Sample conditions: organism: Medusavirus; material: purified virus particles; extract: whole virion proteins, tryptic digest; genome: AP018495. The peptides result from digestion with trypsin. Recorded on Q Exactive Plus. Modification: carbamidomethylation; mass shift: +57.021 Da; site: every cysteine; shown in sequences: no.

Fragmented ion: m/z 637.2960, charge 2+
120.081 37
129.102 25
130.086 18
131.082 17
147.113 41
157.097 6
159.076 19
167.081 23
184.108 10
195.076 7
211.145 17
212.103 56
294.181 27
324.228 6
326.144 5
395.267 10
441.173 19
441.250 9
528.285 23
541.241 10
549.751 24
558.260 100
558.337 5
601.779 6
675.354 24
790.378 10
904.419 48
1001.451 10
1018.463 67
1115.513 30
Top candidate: ASPNNDFSFFK - firm
Modifications: none | Formula: C59H80N14O18 | Monoisotopic mass: 1272.5775 Da | Precursor error: -0.0 ppm | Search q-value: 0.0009 | Residues the ladder does not order: none
Fragment assignments:
120.081 37 immonium F
129.102 25 y1-H2O+
130.086 18 y1-NH3+
131.082 17 a2+
147.113 41 y1+
157.097 6 unassigned
159.076 19 b2+
167.081 23 unassigned
184.108 10 PN-CO internal
195.076 7 unassigned
211.145 17 unassigned
212.103 56 PN internal
294.181 27 y2+
324.228 6 unassigned
326.144 5 PNN internal
395.267 10 unassigned
441.173 19 PNND internal
441.250 9 y3+
528.285 23 y4+
541.241 10 unassigned
549.751 24 y9-NH3++
558.260 100 y9++
558.337 5 unassigned
601.779 6 y10++
675.354 24 y5+
790.378 10 y6+
904.419 48 y7+
1001.451 10 unassigned
1018.463 67 y8+
1115.513 30 y9+